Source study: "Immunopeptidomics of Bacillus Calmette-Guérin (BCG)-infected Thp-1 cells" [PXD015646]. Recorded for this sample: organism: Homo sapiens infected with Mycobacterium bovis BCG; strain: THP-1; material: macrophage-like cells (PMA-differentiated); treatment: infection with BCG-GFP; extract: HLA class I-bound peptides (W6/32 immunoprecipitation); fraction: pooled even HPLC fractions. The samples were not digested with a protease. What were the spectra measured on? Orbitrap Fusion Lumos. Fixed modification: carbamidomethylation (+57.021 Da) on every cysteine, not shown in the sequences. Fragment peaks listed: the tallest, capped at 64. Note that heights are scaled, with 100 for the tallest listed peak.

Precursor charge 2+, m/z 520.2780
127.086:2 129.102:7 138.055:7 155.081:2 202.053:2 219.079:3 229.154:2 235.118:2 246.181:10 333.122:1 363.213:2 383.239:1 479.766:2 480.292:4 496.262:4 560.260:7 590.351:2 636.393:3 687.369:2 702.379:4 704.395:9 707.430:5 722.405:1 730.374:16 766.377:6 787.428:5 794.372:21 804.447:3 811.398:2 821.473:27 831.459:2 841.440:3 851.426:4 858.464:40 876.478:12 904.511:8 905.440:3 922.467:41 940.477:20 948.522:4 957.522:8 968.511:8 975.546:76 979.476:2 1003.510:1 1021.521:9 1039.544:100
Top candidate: AM(+15.99)NARPHKV
Certainty: very strong, 99%
Molecular formula: C43H74N16O12S
Share of listed intensity explained: 63%
Backbone bonds with an ion: 8 of 8
Measured neutral mass: 1038.541 Da
Order not shown by the fragments: none
Marked peaks: b2-CH4SO+ = 155.081, b2+ = 219.079, y2-NH3+ = 229.154, y2+ = 246.181, b3+ = 333.122, int. PHK = 363.213, y3+ = 383.239, y4+ = 480.292, b5-CH4SO+ = 496.262, b5+ = 560.260, y5+ = 636.393, y6+ = 707.430, b7-CH4SO+ = 730.374, a7+ = 766.377, b7+ = 794.372, y7-NH3+ = 804.447, y7+ = 821.473, b8-CH4SO+ = 858.464, y8-CH4SO+ = 904.511, b8-NH3+ = 905.440, b8+ = 922.467, y8+ = 968.511, parent+ = 1039.544